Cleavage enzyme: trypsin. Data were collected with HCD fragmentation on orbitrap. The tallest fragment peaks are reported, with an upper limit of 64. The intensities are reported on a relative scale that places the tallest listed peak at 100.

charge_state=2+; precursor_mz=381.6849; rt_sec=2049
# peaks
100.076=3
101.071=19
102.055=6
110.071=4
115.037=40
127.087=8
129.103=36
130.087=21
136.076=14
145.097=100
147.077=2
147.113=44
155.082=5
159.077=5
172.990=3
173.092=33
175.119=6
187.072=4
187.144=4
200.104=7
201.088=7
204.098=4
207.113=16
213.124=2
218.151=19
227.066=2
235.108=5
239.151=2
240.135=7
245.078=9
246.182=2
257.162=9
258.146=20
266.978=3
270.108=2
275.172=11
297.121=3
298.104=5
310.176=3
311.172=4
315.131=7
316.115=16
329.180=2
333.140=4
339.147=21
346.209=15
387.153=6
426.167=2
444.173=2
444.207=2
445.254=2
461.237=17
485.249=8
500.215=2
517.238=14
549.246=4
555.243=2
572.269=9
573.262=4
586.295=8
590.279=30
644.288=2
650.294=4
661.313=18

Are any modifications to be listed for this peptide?
Modifications to report: none.

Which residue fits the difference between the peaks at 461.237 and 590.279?
The gap equals 129.042 and corresponds to glutamate (E), which has a residue mass of 129.043.

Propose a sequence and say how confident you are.
#1 TAEDAQK	almost certain

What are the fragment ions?
101.071 = imm Q; 102.055 = imm E; 129.103 = y1-H2O+; 130.087 = y1-NH3+; 145.097 = a2+; 147.113 = y1+; 155.082 = b2-H2O+; 159.077 = internal DA-CO; 173.092 = b2+; 187.072 = internal DA; 200.104 = internal AQ; 201.088 = internal AE; 227.066 = internal ED-H2O; 245.078 = internal ED; 257.162 = y2-H2O+; 258.146 = y2-NH3+; 275.172 = y2+; 298.104 = internal AED-H2O; 315.131 = internal DAQ; 316.115 = internal AED; 329.180 = y3-NH3+; 346.209 = y3+; 387.153 = internal AEDA; 444.173 = internal EDAQ; 444.207 = y4-NH3+; 461.237 = y4+; 572.269 = y5-H2O+; 590.279 = y5+; 644.288 = y6-NH3+; 661.313 = y6+

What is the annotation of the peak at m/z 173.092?
At m/z 173.092: b2+, corresponding to the first 2 residues (TA), charge 1+.

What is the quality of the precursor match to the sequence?
The expected m/z is 381.6851, making the error -0.4 ppm.

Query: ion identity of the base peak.
The peak at m/z 145.097 is a2+: the first 2 residues (TA), charge 1+, minus CO.